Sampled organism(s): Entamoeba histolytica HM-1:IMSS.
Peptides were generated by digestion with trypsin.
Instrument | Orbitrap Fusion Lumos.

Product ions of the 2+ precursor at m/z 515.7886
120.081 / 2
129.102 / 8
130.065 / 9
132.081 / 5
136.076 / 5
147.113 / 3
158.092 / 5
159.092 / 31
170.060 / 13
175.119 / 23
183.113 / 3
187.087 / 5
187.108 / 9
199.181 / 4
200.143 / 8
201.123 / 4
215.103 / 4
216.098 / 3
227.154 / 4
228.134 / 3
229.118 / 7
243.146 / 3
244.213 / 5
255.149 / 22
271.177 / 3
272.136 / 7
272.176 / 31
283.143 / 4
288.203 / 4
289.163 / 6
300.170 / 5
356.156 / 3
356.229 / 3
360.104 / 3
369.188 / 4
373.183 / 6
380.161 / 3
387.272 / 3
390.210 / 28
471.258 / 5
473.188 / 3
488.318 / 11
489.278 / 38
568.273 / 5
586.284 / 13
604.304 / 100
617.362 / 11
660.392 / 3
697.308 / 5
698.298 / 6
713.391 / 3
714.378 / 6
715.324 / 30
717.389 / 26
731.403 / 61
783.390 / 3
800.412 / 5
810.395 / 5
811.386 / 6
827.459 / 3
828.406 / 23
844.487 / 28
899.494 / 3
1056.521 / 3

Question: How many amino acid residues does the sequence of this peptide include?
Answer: Peptide length = 8 residues.

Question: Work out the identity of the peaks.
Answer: y1-NH3 (158.09), imm(W) (159.09), y1 (175.12), y2-NH3 (271.18), a2 (272.18), y2 (288.20), b2 (300.17), y3 (387.27), y4 (488.32), y5 (617.36), y6-H2O (713.39), y6-NH3 (714.38), y6 (731.40), y7-NH3 (827.46), y7 (844.49)

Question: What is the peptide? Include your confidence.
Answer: WLNETVIR (prob. 99%)

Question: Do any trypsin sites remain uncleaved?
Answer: No, none.

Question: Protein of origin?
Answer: Sulfotransferase (EHI_092490, C4LV11), residues 325 to 332.

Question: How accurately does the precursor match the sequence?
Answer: The calculated m/z comes out at 515.7876, for an error of +1.9 ppm.

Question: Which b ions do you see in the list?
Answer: b2.